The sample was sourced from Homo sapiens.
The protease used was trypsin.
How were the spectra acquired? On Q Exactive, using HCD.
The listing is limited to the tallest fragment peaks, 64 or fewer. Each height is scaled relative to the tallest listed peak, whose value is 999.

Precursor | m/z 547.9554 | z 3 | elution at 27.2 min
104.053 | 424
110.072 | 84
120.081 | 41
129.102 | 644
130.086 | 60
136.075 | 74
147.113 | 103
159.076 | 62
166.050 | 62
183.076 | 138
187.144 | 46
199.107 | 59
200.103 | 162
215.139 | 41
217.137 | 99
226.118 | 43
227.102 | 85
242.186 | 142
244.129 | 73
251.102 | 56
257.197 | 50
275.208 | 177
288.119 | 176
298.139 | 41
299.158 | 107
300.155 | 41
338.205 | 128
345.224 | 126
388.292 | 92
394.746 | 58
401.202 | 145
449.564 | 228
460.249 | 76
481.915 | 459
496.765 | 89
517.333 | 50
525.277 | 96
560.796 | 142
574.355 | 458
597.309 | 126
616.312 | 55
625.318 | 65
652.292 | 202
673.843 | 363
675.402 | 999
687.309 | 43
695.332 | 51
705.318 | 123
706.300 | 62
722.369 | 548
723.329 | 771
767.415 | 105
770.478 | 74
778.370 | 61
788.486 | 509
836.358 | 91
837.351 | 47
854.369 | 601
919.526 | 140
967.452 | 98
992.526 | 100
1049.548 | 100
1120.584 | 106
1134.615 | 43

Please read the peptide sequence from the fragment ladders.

The precursor is at m/z 547.9554, its charge is 3+, and its neutral mass is 1640.844 Da.

The y series is read from the C-terminus and starts from water plus a proton (19.018):
y1 147.113: +128.095 = K
y2 275.208: +128.095 = K
y3 388.292: +113.084 = L/I
y4 517.333: +129.041 = E
y5 574.355: +57.022 = G
y6 675.402: +101.047 = T
y7 788.486: +113.084 = L/I
y8 919.526: +131.040 = M
y? 1134.615: +215.089 = possibly N + T, or Q + S
Difference between MH+ and the last y ion: 507.24 = an open gap

From a start of one proton (1.007), the b ions read from the N-terminal end:
b2 244.129: +243.122 = possibly D + K, or R + S
b? 652.292: +408.163 = an open gap
b? 723.329: +71.037 = A
b? 854.369: +131.040 = M
b? 967.452: +113.083 = L/I

The complement of y 1134.615 lies 264.11 from b 244.129: possibly T + Y
The complement of y 1134.615 lies 144.05 from b 652.292: possibly G + S

From these steps alone: <gap 243.122><gap 264.11><gap 144.05>AMLTGELKK. Leu and Ile weigh the same, so both are written L.

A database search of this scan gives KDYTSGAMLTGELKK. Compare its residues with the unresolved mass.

243.122 = KD (calculated 243.122)
264.11 = YT (calculated 264.111)
144.05 = SG (calculated 144.053)
Whole peptide: calculated 1640.844 Da, measured 1640.844.

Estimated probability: 0.99
Peak labels:
104.053	M immonium
129.102	y1-H2O
130.086	y1-NH3
136.075	Y immonium
147.113	y1
159.076	int(TG)
187.144	int(LT-CO)
215.139	int(LT)
226.118	b2-H2O
227.102	b2-NH3
242.186	int(LK)
244.129	b2
257.197	y2-H2O
275.208	y2
288.119	int(TGE)
298.139	b5 2+
300.155	int(GEL)
338.205	y6 2+
388.292	y3
394.746	y7 2+
401.202	int(LTGE)
517.333	y4
574.355	y5
652.292	b6
675.402	y6
695.332	a7
705.318	b7-H2O
706.300	b7-NH3
723.329	b7
770.478	y7-H2O
788.486	y7
836.358	b8-H2O
854.369	b8
919.526	y8
967.452	b9
1134.615	y11
Likely interfering peptide: AQPPEAGPQGLHDLGR, 3+, precursor 548.28. Ions: b2 200.103, y3 345.224, y4 460.249, y5 597.309, y7 767.415, y9 992.526, y10 1049.548, y11 1120.584